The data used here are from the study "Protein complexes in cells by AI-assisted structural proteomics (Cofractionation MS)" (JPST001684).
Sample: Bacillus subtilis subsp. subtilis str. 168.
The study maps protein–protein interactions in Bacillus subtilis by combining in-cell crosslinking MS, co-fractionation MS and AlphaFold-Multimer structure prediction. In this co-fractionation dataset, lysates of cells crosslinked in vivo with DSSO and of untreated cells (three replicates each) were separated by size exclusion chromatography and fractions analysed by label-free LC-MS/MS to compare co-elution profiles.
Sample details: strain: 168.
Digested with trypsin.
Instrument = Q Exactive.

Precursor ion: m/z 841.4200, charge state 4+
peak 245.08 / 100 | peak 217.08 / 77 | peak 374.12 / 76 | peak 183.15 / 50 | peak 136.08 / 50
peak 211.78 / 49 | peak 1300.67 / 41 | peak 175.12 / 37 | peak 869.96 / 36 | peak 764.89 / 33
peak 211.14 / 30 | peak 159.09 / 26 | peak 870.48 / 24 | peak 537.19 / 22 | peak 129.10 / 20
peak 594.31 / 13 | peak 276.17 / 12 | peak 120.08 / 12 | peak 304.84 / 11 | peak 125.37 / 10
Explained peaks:
  120.08 Imm-F
  136.08 Imm-Y
  159.09 Imm-W
  175.12 y1
  183.15 int LP-CO
  211.14 int LP
  217.08 a2
  245.08 b2
  276.17 int FK
  374.12 b3
  537.19 b4
  764.89 y13++
  869.96 y15++
  1300.67 y11
Assignment: DEEYWLDVFKGELPILDLPADFERPAER [highly likely, 90%]
Theoretical neutral mass: 3361.6507 Da; Cleavages seen: 7 of 27; From protein: Surfactin synthase subunit 2 (srfAB, Q04747); Organism: Bacillus subtilis; Stretches of unproven order: D1-E2, W5-L13, P14-I15, L16-D17, L18-E27